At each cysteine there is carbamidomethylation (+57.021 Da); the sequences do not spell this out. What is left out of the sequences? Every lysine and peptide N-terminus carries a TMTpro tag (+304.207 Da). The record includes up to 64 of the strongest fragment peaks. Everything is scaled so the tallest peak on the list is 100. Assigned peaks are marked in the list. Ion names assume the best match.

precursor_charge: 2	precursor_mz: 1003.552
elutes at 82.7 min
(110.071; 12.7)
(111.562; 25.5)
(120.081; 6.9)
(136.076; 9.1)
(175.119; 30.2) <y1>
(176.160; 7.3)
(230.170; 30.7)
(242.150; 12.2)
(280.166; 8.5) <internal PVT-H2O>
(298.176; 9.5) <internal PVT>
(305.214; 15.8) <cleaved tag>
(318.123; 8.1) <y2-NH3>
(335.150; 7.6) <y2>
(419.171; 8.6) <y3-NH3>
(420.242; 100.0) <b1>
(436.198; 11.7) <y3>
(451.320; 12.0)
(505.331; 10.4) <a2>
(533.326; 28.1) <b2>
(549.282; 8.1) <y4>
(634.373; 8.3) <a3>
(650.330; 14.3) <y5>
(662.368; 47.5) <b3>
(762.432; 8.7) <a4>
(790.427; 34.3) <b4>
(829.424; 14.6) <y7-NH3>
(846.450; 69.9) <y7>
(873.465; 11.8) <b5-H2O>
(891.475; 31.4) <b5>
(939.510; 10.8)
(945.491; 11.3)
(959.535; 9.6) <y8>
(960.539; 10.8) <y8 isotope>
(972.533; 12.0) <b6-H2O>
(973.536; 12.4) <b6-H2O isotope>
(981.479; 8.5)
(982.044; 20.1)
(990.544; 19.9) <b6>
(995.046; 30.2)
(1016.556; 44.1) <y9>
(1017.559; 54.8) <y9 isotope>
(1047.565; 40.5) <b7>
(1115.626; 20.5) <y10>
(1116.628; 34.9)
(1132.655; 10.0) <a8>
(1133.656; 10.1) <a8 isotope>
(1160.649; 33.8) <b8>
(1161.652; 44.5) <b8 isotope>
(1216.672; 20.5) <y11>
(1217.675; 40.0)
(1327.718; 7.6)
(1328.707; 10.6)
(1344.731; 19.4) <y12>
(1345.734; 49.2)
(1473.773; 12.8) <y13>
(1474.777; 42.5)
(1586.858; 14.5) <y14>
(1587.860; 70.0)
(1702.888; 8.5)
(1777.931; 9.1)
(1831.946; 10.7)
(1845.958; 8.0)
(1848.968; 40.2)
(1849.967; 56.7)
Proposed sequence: DIEQTVGLPVTLTCR - 0.99
PTMs: only the fixed ones; Elemental formula: C80[13C]7H149N21[15N]2O28S; Monoisotopic mass: 2005.0839 Da; Share of listed intensity explained: 60%; Cleavages seen: 13 of 14; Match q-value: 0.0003; From protein: Titin (Ttn, A2ASS6)

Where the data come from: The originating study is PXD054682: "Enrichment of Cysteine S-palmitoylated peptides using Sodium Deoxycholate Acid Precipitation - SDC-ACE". Organisms in this study: Acyrthosiphon pisum and Mus musculus. The digesting enzyme was trypsin. Fragmentation = HCD.